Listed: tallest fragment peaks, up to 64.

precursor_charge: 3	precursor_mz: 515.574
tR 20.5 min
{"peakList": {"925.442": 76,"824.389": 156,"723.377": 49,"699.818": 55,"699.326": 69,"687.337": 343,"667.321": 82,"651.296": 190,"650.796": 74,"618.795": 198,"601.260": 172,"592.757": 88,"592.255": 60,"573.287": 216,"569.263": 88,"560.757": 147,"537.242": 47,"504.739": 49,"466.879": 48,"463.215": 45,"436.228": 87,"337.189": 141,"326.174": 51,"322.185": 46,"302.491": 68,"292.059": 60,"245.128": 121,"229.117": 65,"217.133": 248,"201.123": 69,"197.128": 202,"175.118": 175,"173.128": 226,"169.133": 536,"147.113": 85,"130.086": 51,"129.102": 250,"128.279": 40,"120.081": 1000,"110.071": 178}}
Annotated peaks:
ion	m/z
y1 +R	175.12
y2 +F	322.19
y3 +N	436.23
y4 +H	573.29
y5 +N	687.34
y6 +H	824.39
y7 +T	925.44
y7 2+	463.22
y9 2+ +EM[Oxidation]	601.26
y10 2+ +V	650.80
y11 2+ +P	699.33
b2 +FP	245.13
y9-CH4SO 2+	569.26
y9-H2O 2+	592.26
y9-NH3 2+	592.76
y10-CH4SO 2+	618.80
y11-CH4SO 2+	667.32
a2	217.13
internal PV-CO	169.13
internal PV	197.13
internal VE-CO	201.12
internal VE	229.12
H immonium	110.07
F immonium	120.08
Rank 1: FPVEM[Oxidation]THNHNFR
Estimated confidence: 99%
Elemental formula: C68H97N21O19S | Calculated monoisotopic mass: 1543.6990 Da | Share of listed intensity explained: 74% | Bond coverage: 10 of 11 | From protein: Heparin cofactor 2 (SERPIND1, P05546) | Protein positions: 303-314 | Measured neutral mass: 1543.700 Da | Order taken from the database: E4-M5

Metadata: The biological source of the sample is Homo sapiens. Conditions of this sample: material: depleted plasma; treatment: adalimumab; clinical group: axial spondyloarthritis, responder. The protein sample was treated with trypsin for digestion. Analysis was carried out on Q Exactive HF.